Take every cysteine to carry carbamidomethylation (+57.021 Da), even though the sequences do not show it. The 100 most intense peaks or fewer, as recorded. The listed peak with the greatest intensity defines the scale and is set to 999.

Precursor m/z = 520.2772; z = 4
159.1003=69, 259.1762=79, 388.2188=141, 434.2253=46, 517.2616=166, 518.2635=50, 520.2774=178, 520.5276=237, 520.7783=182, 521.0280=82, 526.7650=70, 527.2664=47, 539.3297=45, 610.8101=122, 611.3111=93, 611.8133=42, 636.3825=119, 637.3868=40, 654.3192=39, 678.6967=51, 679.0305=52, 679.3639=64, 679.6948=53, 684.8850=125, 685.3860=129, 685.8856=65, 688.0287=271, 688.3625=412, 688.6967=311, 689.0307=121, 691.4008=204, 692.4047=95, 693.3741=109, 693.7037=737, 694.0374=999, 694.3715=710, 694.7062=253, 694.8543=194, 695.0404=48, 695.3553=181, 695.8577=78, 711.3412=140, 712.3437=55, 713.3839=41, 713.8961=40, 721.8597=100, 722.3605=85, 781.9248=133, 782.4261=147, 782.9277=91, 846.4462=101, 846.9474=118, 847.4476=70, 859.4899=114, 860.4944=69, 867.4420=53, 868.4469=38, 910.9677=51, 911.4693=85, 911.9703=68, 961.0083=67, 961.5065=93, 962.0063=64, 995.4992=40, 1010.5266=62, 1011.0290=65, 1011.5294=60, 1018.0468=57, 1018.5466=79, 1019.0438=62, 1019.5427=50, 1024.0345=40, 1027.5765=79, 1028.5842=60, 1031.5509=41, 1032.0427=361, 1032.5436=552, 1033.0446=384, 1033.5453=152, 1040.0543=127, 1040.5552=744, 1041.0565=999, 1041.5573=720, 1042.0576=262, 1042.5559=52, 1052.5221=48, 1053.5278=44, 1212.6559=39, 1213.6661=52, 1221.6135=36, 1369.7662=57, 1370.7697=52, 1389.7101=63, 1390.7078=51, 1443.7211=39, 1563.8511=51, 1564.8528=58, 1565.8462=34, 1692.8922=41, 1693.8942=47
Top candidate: QIEEHGRQGAPAPAPPPAVR
Probability: 99%
Monoisotopic mass: 2077.0817 Da
Mass error: -1.0 ppm
Bonds covered: 11 of 19
Protein's organism: Mus musculus
Precursor neutral mass: 2077.080 Da
Residues whose order the peaks leave open: Q1-I2, A10-P11, A12-A18
Peaks accounted for: 520.5276 -> prec^4+ M+1, 520.7783 -> prec^4+ M+2, 520.2774 -> prec^4+, 517.2616 -> c4, 782.4261 -> z16^2+ M+1, 388.2188 -> c3, 711.3412 -> c6, 781.9248 -> z16^2+, 610.8101 -> c11^2+, 636.3825 -> y6, 846.9474 -> z17^2+ M+1, 859.4899 -> z9, 846.4462 -> z17^2+, 692.4047 -> z7+H, 611.3111 -> c11^2+ M+1, 961.5065 -> c19^2+ M+1, 782.9277 -> z16^2+ M+2, 911.4693 -> c18^2+, 521.0280 -> prec^4+ M+3, 259.1762 -> c2, 847.4476 -> z17^2+ M+2, 526.7650 -> c9^2+, 159.1003 -> z1, 860.4944 -> z9+H, 911.9703 -> c18^2+ M+1, 961.0083 -> c19^2+, 962.0063 -> c19^2+ M+2, 1028.5842 -> z11+H, 1564.8528 -> z16+H M+1, 1369.7662 -> z14+H, 712.3437 -> c6 M+1, 867.4420 -> c7, 1370.7697 -> z14+H M+1, 1213.6661 -> z13+H, 1563.8511 -> z16+H, 910.9677 -> z18^2+, 518.2635 -> c4 M+1, 1052.5221 -> c9, 1693.8942 -> z17+H M+1, 527.2664 -> c9^2+ M+1, 434.2253 -> c7^2+, 539.3297 -> y5, 1053.5278 -> c9 M+1, 611.8133 -> c11^2+ M+2, 1692.8922 -> z17+H, 637.3868 -> y6 M+1, 995.4992 -> c8, 1212.6559 -> z13, 654.3192 -> c5, 868.4469 -> c7 M+1, 1565.8462 -> z16+H M+2

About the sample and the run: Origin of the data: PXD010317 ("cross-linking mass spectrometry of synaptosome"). The sample analysed here came from Mus musculus. Sample conditions: run type: fraction series; strain: C57BL/6; material: hippocampus; extract: synaptosome fraction; treatment: DSSO cross-linking; fraction: SCX fraction 18. The enzyme used for digestion was trypsin. Recorded with ETD fragmentation (instrument: LTQ Orbitrap Elite).